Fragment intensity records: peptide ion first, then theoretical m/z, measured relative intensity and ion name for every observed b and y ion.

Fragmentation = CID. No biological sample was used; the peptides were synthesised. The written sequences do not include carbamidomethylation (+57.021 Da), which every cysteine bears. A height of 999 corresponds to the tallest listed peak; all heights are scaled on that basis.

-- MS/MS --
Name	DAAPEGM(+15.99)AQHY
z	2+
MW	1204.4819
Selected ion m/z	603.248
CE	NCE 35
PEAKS
  182.081;1 = y1
  187.071;24 = b2
  258.108;50 = b3
  319.140;13 = y2
  355.161;3 = b4
  361.650;1 = y6++
  426.171;1 = y7++
  447.199;5 = y3
  474.698;999 = y8++
  484.204;9 = b5
  510.216;233 = y9++
  512.711;12 = b10++
  518.236;14 = y4
  541.225;3 = b6
  545.735;5 = y10++
  665.271;5 = y5
  688.261;9 = b7
  722.293;36 = y6
  759.298;6 = b8
  851.335;11 = y7
  887.356;10 = b9
  948.388;218 = y8
  1019.425;8 = y9
  1024.415;1 = b10
  1090.462;1 = y10

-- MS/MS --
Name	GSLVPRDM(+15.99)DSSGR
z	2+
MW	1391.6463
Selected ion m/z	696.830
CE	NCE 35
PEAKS
  232.140;17 = y2
  258.145;43 = b3
  319.172;37 = y3
  357.213;33 = b4
  363.201;21 = b7++
  406.204;999 = y4
  454.266;12 = b5
  470.201;4 = y8++
  494.232;5 = b9++
  518.727;108 = y9++
  521.231;50 = y5
  568.262;35 = y10++
  581.264;66 = b11++
  609.775;10 = b12++
  610.367;59 = b6
  725.394;394 = b7
  783.294;53 = y7
  872.429;8 = b8
  987.456;839 = b9
  1036.448;42 = y9
  1074.488;19 = b10
  1135.516;2 = y10
  1161.521;9 = b11
  1218.542;56 = b12

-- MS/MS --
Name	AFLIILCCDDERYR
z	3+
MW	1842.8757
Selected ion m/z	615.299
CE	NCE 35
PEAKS
  175.119;1 = y1
  219.113;150 = b2
  312.167;7 = y4++
  332.197;218 = b3
  338.182;3 = y2
  369.680;16 = y5++
  427.194;19 = y6++
  445.281;197 = b4
  494.283;10 = y3
  507.209;62 = y7++
  558.365;145 = b5
  587.224;476 = y8++
  623.326;2 = y4
  643.766;465 = y9++
  671.449;114 = b6
  700.308;999 = y10++
  738.353;6 = y5
  753.858;5 = b12++
  756.850;781 = y11++
  813.392;898 = y12++
  831.480;29 = b7
  835.389;8 = b13++
  991.510;3 = b8
  1013.411;1 = y7
  1106.537;1 = b9
  1221.564;2 = b10

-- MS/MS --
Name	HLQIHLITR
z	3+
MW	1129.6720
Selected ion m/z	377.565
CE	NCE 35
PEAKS
  175.119;63 = y1
  190.108;2 = b3++
  195.129;1 = y3++
  246.650;1 = b4++
  251.150;179 = b2
  276.167;133 = y2
  315.180;999 = b5++
  320.200;249 = y5++
  371.722;58 = b6++
  379.209;2 = b3
  389.251;587 = y3
  428.264;23 = b7++
  440.772;37 = y7++
  478.787;11 = b8++
  492.293;388 = b4
  497.314;458 = y8++
  502.335;837 = y4
  629.352;155 = b5
  639.394;89 = y5
  742.436;8 = b6
  752.478;47 = y6
  855.520;1 = b7
  880.536;1 = y7

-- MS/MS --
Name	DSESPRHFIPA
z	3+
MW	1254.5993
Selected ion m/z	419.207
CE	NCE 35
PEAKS
  187.108;489 = y2
  203.066;76 = b2
  300.192;21 = y3
  332.109;32 = b3
  336.651;6 = b6++
  405.180;54 = b7++
  419.141;1 = b4
  419.240;1 = y7++
  447.260;4 = y4
  462.756;61 = y8++
  478.715;265 = b8++
  516.194;5 = b5
  527.277;327 = y9++
  535.257;999 = b9++
  570.793;33 = y10++
  584.319;74 = y5
  672.295;3 = b6
  740.420;1 = y6
  809.354;5 = b7
  837.473;1 = y7
  924.505;1 = y8
  956.422;11 = b8

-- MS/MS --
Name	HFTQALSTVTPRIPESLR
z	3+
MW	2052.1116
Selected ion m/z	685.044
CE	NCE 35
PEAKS
  285.135;192 = b2
  288.203;3 = y2
  293.143;2 = b5++
  301.169;8 = y5++
  375.235;38 = y3
  386.182;10 = b3
  393.201;3 = b7++
  435.761;2 = y7++
  484.288;22 = y8++
  493.259;4 = b9++
  504.278;4 = y4
  514.241;11 = b4
  534.812;14 = y9++
  543.783;8 = b10++
  584.346;14 = y10++
  585.278;47 = b5
  592.309;6 = b11++
  601.330;15 = y5
  634.870;16 = y11++
  678.386;24 = y12++
  698.362;15 = b6
  714.414;11 = y6
  726.902;12 = b13++
  734.928;42 = y13++
  770.446;57 = y14++
  775.428;8 = b14++
  785.394;31 = b7
  834.476;184 = y15++
  839.949;41 = b15++
  870.516;6 = y7
  884.999;999 = y16++
  886.442;379 = b8
  940.007;10 = b17++
  958.534;402 = y17++
  967.568;8 = y8
  985.510;15 = b9
  1068.616;7 = y9
  1086.558;10 = b10
  1167.684;5 = y10
  1183.611;1 = b11
  1268.732;1 = y11
  1339.712;2 = b12
  1452.796;1 = b13

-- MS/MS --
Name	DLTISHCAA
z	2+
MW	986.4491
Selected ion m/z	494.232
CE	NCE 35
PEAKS
  161.092;14 = y2
  229.118;239 = b2
  229.594;239 = y4++
  273.110;4 = y5++
  321.123;66 = y3
  329.652;9 = y6++
  330.166;240 = b3
  334.174;4 = b6++
  414.189;40 = b7++
  443.250;95 = b4
  449.708;999 = b8++
  530.282;33 = b5
  545.214;574 = y5
  658.298;430 = y6
  667.341;62 = b6
  759.345;802 = y7
  827.372;63 = b7
  872.429;1 = y8
  898.409;201 = b8

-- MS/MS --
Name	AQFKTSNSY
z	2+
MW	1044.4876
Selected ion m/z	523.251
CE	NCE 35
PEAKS
  182.081;106 = y1
  200.103;356 = b2
  238.137;1 = b4++
  269.113;128 = y2
  288.661;1 = b5++
  332.177;2 = b6++
  347.171;130 = b3
  350.169;1 = y6++
  383.156;35 = y3
  389.198;6 = b7++
  423.703;56 = y7++
  432.714;104 = b8++
  470.188;42 = y4
  475.266;40 = b4
  487.733;65 = y8++
  571.236;69 = y5
  576.314;36 = b5
  663.346;56 = b6
  699.331;207 = y6
  777.389;162 = b7
  846.399;999 = y7
  864.421;193 = b8
  974.458;1 = y8

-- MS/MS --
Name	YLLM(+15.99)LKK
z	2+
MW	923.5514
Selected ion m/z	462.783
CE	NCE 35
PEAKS
  147.113;64 = y1
  268.167;1 = y4++
  275.208;28 = y2
  277.155;283 = b2
  324.709;46 = y5++
  381.251;78 = y6++
  388.292;42 = y3
  389.730;38 = b6++
  390.239;39 = b3
  535.327;123 = y4
  537.274;63 = b4
  648.411;999 = y5
  650.358;133 = b5
  761.495;97 = y6
  778.453;90 = b6

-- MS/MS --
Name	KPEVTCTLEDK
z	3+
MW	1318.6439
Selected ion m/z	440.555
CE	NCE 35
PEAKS
  131.574;2 = y2++
  147.113;56 = y1
  226.155;34 = b2
  252.637;109 = y4++
  262.140;161 = y2
  278.160;130 = b5++
  303.161;303 = y5++
  355.198;43 = b3
  358.176;382 = b6++
  383.176;235 = y6++
  391.182;865 = y3
  408.700;785 = b7++
  433.700;374 = y7++
  454.266;182 = b4
  465.242;684 = b8++
  483.234;29 = y8++
  504.266;914 = y4
  529.763;148 = b9++
  547.755;35 = y9++
  555.314;174 = b5
  587.276;127 = b10++
  596.282;37 = y10++
  605.314;999 = y5
  715.344;175 = b6
  765.345;121 = y6
  816.392;164 = b7
  929.476;2 = b8

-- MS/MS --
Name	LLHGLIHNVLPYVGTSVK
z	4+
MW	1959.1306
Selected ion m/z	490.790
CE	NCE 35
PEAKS
  147.113;5 = y1
  167.110;1 = y3++
  211.132;4 = b4++
  217.634;1 = y4++
  227.175;3 = b2
  246.145;26 = y5++
  246.181;26 = y2
  262.166;4 = b7+++
  267.674;1 = b5++
  295.679;62 = y6++
  300.180;5 = b8+++
  324.216;2 = b6++
  333.203;37 = b9+++
  333.213;37 = y3
  364.234;3 = b3
  370.898;21 = b10+++
  377.211;3 = y7++
  392.745;5 = b7++
  403.249;112 = b11+++
  421.256;2 = b4
  425.737;67 = y8++
  434.261;35 = y4
  438.579;15 = y12+++
  449.767;10 = b8++
  457.603;44 = b12+++
  476.273;8 = y13+++
  482.279;68 = y9++
  491.282;1 = y5
  499.301;54 = b9++
  509.633;32 = b14+++
  513.968;1 = y14+++
  543.315;6 = b15+++
  555.843;266 = b10++
  572.326;72 = b16+++
  588.835;5 = y11++
  590.351;104 = y6
  604.369;264 = b11++
  605.349;54 = b17+++
  647.424;3 = b6
  657.364;1 = y12++
  685.901;999 = b12++
  713.906;1 = y13++
  735.435;60 = b13++
  753.414;13 = y7
  763.946;2 = b14++
  770.448;6 = y14++
  784.483;1 = b7
  850.467;12 = y8
  867.489;3 = y16++
  963.551;1 = y9
  997.594;4 = b9
  1110.678;22 = b10

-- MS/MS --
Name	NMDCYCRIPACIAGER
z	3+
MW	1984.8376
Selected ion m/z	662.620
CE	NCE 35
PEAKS
  246.091;40 = b2
  273.156;4 = y5++
  304.162;4 = y2
  353.171;14 = y6++
  361.118;53 = b3
  361.183;53 = y3
  432.220;61 = y4
  437.216;141 = y8++
  493.758;17 = y9++
  500.675;107 = b7++
  521.148;19 = b4
  545.304;60 = y5
  557.217;274 = b8++
  571.809;106 = y10++
  605.744;84 = b9++
  641.262;131 = b10++
  651.824;146 = y11++
  684.212;18 = b5
  705.335;65 = y6
  721.278;53 = b11++
  733.356;136 = y12++
  776.372;47 = y7
  777.820;42 = b12++
  813.371;267 = y13++
  844.242;17 = b6
  870.884;999 = y14++
  873.425;464 = y8
  906.370;15 = b15++
  936.405;17 = y15++
  986.509;14 = y9
  1000.343;30 = b7
  1113.427;84 = b8
  1142.610;2 = y10
  1210.480;1 = b9

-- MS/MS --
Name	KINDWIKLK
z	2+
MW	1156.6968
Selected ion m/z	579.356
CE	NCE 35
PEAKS
  236.132;3 = b4++
  242.186;244 = b2
  251.192;13 = y4++
  260.197;268 = y2
  329.171;15 = b5++
  344.231;13 = y5++
  356.229;40 = b3
  388.292;231 = y3
  449.761;27 = b7++
  458.766;69 = y7++
  471.256;848 = b4
  501.376;170 = y4
  506.303;477 = b8++
  515.308;831 = y8++
  657.336;123 = b5
  687.455;999 = y5
  770.420;522 = b6
  802.482;150 = y6
  898.515;547 = b7
  916.525;864 = y7
  1011.599;587 = b8
  1029.609;765 = y8